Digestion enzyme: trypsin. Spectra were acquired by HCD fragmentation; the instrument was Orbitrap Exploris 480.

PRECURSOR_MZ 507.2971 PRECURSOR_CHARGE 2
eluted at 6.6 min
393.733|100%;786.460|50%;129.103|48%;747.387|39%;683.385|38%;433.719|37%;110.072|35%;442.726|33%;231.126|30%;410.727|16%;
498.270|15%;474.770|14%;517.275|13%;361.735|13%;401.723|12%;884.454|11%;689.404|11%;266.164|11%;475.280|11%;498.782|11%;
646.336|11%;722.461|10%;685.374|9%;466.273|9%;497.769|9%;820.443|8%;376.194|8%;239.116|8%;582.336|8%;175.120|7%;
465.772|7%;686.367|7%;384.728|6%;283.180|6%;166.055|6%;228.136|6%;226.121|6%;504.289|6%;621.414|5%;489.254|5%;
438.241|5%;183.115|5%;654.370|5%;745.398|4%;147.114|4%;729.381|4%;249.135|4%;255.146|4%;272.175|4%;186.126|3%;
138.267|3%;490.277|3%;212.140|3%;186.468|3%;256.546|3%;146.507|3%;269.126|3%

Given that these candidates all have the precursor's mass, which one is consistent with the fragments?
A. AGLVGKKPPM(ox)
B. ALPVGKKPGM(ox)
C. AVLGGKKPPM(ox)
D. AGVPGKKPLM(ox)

D

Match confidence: probable
Annotation: 166.055 [y1], 228.136 [b3], 283.180 [internal-PGK], 361.735 [y7-CH4SO^2+], 376.194 [y3], 393.733 [y7^2+], 498.782 [prec-NH3^2+], 504.289 [y4], 621.414 [internal-PGKKPL], 689.404 [y6], 722.461 [y7-CH4SO], 786.460 [y7]